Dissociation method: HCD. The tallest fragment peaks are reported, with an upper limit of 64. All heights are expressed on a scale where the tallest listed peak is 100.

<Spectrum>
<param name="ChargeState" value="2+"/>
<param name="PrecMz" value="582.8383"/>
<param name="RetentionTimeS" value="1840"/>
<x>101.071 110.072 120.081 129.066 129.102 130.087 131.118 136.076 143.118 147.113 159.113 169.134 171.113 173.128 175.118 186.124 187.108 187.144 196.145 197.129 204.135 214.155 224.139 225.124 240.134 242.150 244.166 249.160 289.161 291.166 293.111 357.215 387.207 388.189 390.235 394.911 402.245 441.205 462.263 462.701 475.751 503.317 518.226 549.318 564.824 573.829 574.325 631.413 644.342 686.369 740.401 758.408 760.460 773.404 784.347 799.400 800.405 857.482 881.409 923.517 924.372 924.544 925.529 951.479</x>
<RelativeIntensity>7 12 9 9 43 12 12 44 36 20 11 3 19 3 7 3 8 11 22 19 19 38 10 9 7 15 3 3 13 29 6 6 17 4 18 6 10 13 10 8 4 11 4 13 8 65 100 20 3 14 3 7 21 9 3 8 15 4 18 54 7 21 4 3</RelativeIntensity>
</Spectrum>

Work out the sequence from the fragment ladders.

The precursor m/z of 582.8383 at charge 2+ translates to a neutral mass of 1163.662 Da.

y ladder from the C-terminus, baseline water + proton = 19.018:
y1 147.113: +128.095 = K
y2 204.135: +57.022 = G
y3 291.166: +87.031 = S
y4 390.235: +99.069 = V
y5 503.317: +113.082 = L/I
y6 631.413: +128.096 = K
y7 760.460: +129.047 = E
y8 923.517: +163.057 = Y
Last y -> MH+ (whole peptide): 241.15 = a gap, perhaps L/I + Q

Partial sequence: [241.15]YEKLVSGK. L is written for L/I.

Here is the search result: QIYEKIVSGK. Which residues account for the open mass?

241.15 Da is QI, whose residues add up to 241.143.
Whole peptide: calculated 1163.655 Da, measured 1163.662.

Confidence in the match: secure
Peak assignments: y1 = 147.113, y2 = 204.135, y3 = 291.166, y4 = 390.235, y5 = 503.317, y6 = 631.413, y7 = 760.460, y8 = 923.517, y8++ = 462.263, b2 = 242.150, y1-H2O = 129.102, y1-NH3 = 130.087, y2-H2O = 186.124, y2-NH3 = 187.108, b2-H2O = 224.139, b2-NH3 = 225.124, b3-NH3 = 388.189, b5-H2O = 644.342, b6-NH3 = 758.408, b7-NH3 = 857.482, a1 = 101.071, a2 = 214.155, parent-H2O++ = 573.829, parent-NH3++ = 574.325, internal YE = 293.111, internal IVSG = 357.215, imm(Y) = 136.076